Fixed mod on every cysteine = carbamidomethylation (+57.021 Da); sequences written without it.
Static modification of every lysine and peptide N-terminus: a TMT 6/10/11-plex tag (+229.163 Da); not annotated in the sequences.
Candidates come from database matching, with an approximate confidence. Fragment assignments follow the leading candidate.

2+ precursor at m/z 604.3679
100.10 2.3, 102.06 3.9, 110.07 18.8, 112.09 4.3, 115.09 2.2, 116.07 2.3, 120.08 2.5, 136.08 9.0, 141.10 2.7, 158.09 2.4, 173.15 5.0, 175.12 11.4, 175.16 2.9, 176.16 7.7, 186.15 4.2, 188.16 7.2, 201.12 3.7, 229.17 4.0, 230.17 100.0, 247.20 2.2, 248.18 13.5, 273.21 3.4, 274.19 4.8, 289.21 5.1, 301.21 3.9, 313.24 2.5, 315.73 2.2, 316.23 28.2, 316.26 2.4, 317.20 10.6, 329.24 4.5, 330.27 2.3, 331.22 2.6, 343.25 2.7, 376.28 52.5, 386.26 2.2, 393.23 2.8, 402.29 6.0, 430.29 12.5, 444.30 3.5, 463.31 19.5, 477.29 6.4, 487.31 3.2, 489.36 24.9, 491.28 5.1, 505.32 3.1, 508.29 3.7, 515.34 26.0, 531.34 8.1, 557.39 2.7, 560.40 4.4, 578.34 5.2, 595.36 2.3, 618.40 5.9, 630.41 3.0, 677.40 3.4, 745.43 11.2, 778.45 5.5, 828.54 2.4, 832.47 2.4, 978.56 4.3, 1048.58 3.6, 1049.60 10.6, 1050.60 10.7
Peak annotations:
376.28	y1
463.31	y2
578.34	y3
677.40	y4
778.45	y5
317.20	b1
430.29	b2
531.34	b3
630.41	b4
745.43	b5
832.47	b6
289.21	a1
402.29	a2
595.36	precursor-H2O(2+)
230.17	tag ion
Ranked matches:
1. SLTVDSK [secure, 99%]
Chemical formula: C47[13C]8H96N10[15N]2O17
Monoisotopic mass: 1206.7225 Da
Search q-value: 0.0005
Cleavage: one end was not made by the enzyme
Residues the ladder does not order: none

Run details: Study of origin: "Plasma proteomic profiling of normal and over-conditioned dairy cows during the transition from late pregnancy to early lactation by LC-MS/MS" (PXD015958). Organism(s): Bos taurus. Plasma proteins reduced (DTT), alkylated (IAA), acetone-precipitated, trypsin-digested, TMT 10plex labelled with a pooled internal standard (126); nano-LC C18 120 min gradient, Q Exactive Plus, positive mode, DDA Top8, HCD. Experimental condition: strain: Holstein; material: blood plasma. The peptides come from proteins digested with trypsin. Mass spectrometer: Q Exactive Plus.